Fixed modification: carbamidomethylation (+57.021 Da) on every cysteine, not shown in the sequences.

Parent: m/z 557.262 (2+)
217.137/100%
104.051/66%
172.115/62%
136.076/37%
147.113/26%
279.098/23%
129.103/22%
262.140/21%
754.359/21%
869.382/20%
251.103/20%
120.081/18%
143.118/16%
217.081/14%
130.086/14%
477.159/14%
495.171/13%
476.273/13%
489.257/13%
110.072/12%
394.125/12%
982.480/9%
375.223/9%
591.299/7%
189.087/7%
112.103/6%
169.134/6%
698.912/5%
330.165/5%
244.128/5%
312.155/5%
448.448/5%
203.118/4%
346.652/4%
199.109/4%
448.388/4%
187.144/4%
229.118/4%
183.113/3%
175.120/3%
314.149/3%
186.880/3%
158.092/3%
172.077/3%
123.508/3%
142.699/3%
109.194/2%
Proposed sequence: MLDYDTLDK
Confidence in the match: 0.99
Modified residues: none; Elemental formula: C48H76N10O18S; Calculated monoisotopic mass: 1112.5060 Da; Matched intensity: 70%; Bond coverage: 8 of 8; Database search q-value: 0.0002; Source protein: Tyrosine--tRNA ligase (tyrS, S6A1P5); Location: 89-97; Measured neutral mass: 1112.509 Da; Residues the ladder does not order: none
Labelled peaks: immonium M at 104.051, y1-18 at 129.103, y1-17 at 130.086, immonium Y at 136.076, y1 at 147.113, internal DT-28 at 189.087, internal DT at 217.081, a2 at 217.137, internal LD at 229.118, y2-18 at 244.128, internal DY-28 at 251.103, y2 at 262.140, internal DY at 279.098, internal DTL-18 at 312.155, internal DTL at 330.165, y3 at 375.223, internal DYD at 394.125, y4 at 476.273, internal DYDT at 495.171, y5 at 591.299, y6 at 754.359, y7 at 869.382, y8 at 982.480

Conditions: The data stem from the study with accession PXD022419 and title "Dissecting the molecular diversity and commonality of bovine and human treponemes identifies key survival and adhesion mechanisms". The sample: organism: Treponema pedis; material: cell pellet. The proteins underwent trypsin digestion. The instrument used was Q Exactive.